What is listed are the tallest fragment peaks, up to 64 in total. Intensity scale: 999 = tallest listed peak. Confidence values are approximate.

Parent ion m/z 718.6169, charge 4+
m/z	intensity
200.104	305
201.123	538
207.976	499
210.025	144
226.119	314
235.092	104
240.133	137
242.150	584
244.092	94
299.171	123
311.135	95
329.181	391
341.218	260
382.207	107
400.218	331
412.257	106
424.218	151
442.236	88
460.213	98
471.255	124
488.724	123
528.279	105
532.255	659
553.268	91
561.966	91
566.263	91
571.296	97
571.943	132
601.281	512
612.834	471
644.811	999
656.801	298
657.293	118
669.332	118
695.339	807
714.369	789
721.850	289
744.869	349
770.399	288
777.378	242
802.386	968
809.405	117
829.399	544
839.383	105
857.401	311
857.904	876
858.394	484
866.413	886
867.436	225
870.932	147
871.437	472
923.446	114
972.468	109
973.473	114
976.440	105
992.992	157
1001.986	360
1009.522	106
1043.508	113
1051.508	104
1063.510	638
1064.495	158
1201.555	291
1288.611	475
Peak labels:
| m/z | ion |
|---|---|
| 200.104 | internal QA |
| 201.123 | b2 |
| 226.119 | internal PQ |
| 242.150 | internal LQ |
| 244.092 | internal QD |
| 329.181 | b3 |
| 341.218 | y3 |
| 382.207 | b4-18 |
| 400.218 | b4 |
| 424.218 | internal TPQP |
| 471.255 | b5 |
| 528.279 | b6 |
| 532.255 | y9^2 |
| 644.811 | y11^2 |
| 695.339 | y12^2 |
| 714.369 | y6 |
| 744.869 | y13^2 |
| 770.399 | b8 |
| 802.386 | y14^2 |
| 829.399 | y7 |
| 857.401 | y15-18^2 |
| 857.904 | y15-17^2 |
| 866.413 | y15^2 |
| 973.473 | y17^2 |
| 992.992 | y18-18^2 |
| 1001.986 | y18^2 |
| 1009.522 | b11-18 |
| 1051.508 | y19^2 |
| 1063.510 | y9 |
| 1288.611 | y11 |
Likeliest peptide: SLQAAGLEVGTIQDVTPQPHN[Deamidated]GC[Carbamidomethyl]RPPK
ID confidence: 99%
Competing matches: none in contention
Modified residues: deamidation on N21 and carbamidomethylation on C23 | Molecular formula: C122H199N37O41S | Matched intensity: 66% | Backbone bonds with an ion: 17 of 26 | Taxon: Amycolatopsis mediterranei | Neutral mass: 2870.438 Da

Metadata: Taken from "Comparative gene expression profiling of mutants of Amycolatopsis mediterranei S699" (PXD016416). Species: Amycolatopsis mediterranei S699. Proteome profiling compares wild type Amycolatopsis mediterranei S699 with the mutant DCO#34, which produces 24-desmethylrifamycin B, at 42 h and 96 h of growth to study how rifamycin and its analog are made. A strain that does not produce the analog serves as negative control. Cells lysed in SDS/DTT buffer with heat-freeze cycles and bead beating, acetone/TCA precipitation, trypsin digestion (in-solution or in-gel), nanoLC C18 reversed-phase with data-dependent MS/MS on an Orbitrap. Sample conditions: material: cells. Enzyme: trypsin. Measured on Q Exactive.